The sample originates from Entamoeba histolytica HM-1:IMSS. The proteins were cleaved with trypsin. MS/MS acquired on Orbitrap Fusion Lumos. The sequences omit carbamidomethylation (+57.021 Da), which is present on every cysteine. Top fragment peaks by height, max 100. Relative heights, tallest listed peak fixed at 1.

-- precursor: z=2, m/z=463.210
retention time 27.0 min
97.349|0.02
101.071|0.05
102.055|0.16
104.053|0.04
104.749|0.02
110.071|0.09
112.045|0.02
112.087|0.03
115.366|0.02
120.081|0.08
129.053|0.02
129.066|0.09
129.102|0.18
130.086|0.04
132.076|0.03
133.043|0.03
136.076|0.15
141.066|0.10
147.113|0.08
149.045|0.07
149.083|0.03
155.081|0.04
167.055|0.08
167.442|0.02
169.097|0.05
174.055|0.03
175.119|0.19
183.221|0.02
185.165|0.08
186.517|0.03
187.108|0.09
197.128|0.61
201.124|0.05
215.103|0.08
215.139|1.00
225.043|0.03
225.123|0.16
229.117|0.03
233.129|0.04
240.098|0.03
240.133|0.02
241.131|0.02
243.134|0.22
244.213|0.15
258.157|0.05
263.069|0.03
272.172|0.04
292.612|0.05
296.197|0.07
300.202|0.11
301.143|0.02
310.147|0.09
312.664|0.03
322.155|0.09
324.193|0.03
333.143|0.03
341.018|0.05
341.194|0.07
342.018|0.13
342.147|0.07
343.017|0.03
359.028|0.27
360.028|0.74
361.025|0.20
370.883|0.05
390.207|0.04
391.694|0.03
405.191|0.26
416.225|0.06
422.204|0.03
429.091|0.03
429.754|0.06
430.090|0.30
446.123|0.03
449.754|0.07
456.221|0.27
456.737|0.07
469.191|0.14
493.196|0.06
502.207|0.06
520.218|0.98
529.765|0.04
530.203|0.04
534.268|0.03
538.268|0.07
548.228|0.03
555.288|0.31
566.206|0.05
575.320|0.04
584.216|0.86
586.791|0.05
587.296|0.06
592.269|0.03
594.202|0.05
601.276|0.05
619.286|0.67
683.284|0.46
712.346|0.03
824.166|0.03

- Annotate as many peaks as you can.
  175.119 y(1) +R | 322.155 y(2) +M(ox) | 469.191 y(3) +M(ox) | 584.216 y(4) +D | 292.612 y(4)^2 | 683.284 y(5) +V | 342.147 y(5)^2 | 243.134 b(2) +EL | 258.157 y(2)-CH4SO | 405.191 y(3)-CH4SO | 520.218 y(4)-CH4SO | 566.206 y(4)-H2O | 619.286 y(5)-CH4SO | 310.147 y(5)-CH4SO^2 | 333.143 y(5)-H2O^2 | 225.123 b(2)-H2O | 324.193 b(3)-H2O | 102.055 a(1) | 215.139 a(2) | 104.053 immonium M | 112.087 immonium R-NH3

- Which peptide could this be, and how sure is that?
  - ELVDM(ox)M(ox)R 99%

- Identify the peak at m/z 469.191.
  Peak m/z 469.191 -> y(3): the last 3 residues (MMR), charge 1+.

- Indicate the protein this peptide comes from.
  Protein kinase, putative (EHI_141930, C4LW39), residues 487 to 493.